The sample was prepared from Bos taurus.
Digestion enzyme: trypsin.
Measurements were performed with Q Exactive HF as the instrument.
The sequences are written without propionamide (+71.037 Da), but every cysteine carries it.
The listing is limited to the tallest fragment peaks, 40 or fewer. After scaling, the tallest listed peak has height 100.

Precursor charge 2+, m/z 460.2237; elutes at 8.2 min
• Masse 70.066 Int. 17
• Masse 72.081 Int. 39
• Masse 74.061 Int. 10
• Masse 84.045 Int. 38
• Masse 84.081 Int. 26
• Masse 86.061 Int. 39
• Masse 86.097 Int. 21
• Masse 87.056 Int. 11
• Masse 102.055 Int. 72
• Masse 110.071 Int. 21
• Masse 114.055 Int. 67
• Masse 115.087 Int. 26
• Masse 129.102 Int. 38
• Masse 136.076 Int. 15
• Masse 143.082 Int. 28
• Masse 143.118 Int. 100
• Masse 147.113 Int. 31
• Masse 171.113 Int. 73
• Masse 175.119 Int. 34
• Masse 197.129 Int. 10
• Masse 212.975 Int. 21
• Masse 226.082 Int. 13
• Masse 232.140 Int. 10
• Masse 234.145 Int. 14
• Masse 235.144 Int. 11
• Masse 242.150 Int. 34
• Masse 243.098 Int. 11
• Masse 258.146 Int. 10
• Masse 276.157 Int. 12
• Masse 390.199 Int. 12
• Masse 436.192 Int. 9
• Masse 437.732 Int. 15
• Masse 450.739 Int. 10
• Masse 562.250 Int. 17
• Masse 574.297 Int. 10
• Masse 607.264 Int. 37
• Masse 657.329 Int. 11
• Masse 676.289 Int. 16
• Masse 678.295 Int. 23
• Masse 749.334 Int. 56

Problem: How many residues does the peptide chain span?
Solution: 9 residues in total.

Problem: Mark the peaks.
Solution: 72.08 -> Imm-V, 87.06 -> Imm-N, 143.12 -> a2, 171.11 -> b2, 175.12 -> y1, 242.15 -> b3, 436.19 -> y3, 607.26 -> y5, 678.30 -> y6, 749.33 -> y7

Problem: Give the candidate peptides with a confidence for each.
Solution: AVAAGNSCR (confident, 99%)

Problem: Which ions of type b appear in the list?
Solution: b2 and b3.

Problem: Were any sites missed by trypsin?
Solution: The peptide contains none.